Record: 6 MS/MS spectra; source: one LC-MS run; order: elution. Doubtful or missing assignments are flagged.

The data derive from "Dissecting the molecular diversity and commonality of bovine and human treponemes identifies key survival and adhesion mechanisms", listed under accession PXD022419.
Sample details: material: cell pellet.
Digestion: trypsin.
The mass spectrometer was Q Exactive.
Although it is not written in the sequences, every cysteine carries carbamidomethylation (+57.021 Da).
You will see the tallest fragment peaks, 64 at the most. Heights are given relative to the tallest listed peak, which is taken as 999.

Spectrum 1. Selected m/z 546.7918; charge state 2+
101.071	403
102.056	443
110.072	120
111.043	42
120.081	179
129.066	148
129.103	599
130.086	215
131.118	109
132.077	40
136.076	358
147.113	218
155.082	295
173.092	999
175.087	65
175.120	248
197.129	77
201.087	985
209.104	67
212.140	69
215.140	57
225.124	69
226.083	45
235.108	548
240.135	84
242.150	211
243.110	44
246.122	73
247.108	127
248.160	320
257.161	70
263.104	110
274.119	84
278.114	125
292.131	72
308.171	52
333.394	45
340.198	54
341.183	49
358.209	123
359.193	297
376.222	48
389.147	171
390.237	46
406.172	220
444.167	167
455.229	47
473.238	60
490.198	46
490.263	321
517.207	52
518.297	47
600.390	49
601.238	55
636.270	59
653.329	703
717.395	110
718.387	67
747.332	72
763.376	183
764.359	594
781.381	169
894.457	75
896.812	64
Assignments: none made
Peptide call: none found

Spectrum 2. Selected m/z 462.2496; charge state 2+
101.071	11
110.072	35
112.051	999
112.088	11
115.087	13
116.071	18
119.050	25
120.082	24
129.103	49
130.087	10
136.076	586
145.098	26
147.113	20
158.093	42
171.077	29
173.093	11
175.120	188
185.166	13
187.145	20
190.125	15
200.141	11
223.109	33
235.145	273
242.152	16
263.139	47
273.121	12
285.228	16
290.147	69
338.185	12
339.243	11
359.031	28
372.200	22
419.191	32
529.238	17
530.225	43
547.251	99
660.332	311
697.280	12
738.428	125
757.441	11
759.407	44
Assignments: none made
Peptide call: no confident match

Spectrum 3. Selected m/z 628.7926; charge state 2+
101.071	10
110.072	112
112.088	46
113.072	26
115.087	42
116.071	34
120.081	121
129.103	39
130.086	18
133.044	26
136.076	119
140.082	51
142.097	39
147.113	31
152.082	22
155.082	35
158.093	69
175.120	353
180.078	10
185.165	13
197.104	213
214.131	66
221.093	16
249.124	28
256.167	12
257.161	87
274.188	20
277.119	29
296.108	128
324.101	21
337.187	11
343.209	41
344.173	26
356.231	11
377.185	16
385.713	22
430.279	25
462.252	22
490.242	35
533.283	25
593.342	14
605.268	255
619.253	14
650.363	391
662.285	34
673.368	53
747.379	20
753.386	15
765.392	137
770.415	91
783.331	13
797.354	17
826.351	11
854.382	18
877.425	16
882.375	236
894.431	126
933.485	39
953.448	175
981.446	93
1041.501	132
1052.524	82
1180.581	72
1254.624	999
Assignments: none made
Peptide call: unassigned
Some peaks fit a peptide that may have been co-isolated: GRFEDGYGVVR (2+), giving 175.120 [y1] | 214.131 [b2] | 274.188 [y2] | 430.279 [y4] | 490.242 [b4] | 593.342 [y5] | 605.268 [b5] | 650.363 [y6] | 662.285 [b6] | 765.392 [y7] | 882.375 [b8] | 894.431 [y8] | 981.446 [b9] | 1041.501 [y9]

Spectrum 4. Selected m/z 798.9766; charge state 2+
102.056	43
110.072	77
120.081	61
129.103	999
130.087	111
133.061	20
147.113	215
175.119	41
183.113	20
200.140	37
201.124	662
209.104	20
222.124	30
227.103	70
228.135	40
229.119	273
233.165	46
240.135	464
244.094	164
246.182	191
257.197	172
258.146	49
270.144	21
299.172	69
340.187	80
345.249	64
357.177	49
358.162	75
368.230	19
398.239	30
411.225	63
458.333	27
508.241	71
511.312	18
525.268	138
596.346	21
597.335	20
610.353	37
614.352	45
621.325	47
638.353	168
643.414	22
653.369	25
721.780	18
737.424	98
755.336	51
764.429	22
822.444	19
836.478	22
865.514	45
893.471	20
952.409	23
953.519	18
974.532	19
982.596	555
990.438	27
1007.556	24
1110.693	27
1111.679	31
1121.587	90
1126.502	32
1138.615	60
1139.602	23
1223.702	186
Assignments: none made
Peptide call: unidentified
Some peaks fit a peptide that may have been co-isolated: DLEKKPELANIVVK (2+), giving 147.113 [y1] | 229.119 [b2] | 246.182 [y2] | 345.249 [y3] | 358.162 [b3] | 458.333 [y4] | 614.352 [b5] | 643.414 [y6] | 982.596 [y9] | 1110.693 [y10] | 1138.615 [b10]

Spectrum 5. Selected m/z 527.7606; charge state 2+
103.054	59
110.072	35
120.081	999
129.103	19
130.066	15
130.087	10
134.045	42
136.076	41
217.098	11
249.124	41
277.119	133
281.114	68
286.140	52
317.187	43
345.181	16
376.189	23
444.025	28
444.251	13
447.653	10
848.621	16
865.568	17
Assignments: 134.045 [y1 +D] | 281.114 [y2 +F] | 277.119 [b2 +FE] | 376.189 [b3 +V] | 249.124 [a2] | 286.140 [LDG internal] | 120.081 [immonium F]
Peptide call: FEVLDGIFD
P(correct): 60%

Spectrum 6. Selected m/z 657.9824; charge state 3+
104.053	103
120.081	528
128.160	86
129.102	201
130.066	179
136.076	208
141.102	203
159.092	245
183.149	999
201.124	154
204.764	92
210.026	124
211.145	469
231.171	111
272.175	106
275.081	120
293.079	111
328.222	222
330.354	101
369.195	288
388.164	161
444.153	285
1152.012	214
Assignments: none made
Peptide call: no confident match